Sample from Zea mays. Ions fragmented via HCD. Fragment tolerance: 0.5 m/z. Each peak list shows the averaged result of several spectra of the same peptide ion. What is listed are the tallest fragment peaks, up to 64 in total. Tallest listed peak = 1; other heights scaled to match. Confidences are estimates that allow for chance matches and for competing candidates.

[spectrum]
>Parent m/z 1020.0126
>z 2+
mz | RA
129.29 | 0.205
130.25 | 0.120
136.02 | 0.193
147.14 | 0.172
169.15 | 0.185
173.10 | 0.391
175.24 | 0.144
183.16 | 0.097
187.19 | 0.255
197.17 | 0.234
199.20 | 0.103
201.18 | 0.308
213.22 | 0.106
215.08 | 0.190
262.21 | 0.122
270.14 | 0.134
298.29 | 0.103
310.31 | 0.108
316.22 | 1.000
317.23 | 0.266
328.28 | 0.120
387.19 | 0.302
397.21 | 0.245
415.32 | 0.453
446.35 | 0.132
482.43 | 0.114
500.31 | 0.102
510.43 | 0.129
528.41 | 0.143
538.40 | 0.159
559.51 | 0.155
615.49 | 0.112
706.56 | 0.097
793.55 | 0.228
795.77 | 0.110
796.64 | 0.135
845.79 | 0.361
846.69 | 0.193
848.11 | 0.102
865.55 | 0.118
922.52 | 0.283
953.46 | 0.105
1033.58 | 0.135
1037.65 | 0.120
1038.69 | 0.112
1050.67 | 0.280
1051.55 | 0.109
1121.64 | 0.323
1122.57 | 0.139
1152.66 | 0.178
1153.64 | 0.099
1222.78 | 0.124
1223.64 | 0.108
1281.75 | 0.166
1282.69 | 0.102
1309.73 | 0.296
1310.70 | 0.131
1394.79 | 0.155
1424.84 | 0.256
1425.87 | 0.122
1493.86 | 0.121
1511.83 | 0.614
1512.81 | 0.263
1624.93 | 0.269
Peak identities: 147.14 y_1, 173.10 a_2, 183.16 b_2-18, 201.18 b_2, 298.29 b_3-18, 316.22 b_3, 397.21 b_4-18, 415.32 b_4, 446.35 y_4, 500.31 a_5, 510.43 b_5-18, 528.41 b_5, 559.51 y_5, 615.49 b_6, 706.56 y_6, 793.55 y_7, 922.52 y_8, 1033.58 y_9-17, 1050.67 y_9, 1051.55 y_9 13C, 1121.64 y_10, 1122.57 y_10 13C, 1222.78 y_11, 1223.64 y_11 13C, 1309.73 y_12, 1310.70 y_12 13C, 1424.84 y_13, 1425.87 y_13 13C, 1511.83 y_14, 1512.81 y_14 13C, 1624.93 y_15
Proposed peptide: SIDVLSDSTAQESFLEAVK (99%)
PTMs: none
Calculated monoisotopic mass: 2038.0106 Da
Residues whose order the peaks leave open: S1-I2, E16-V18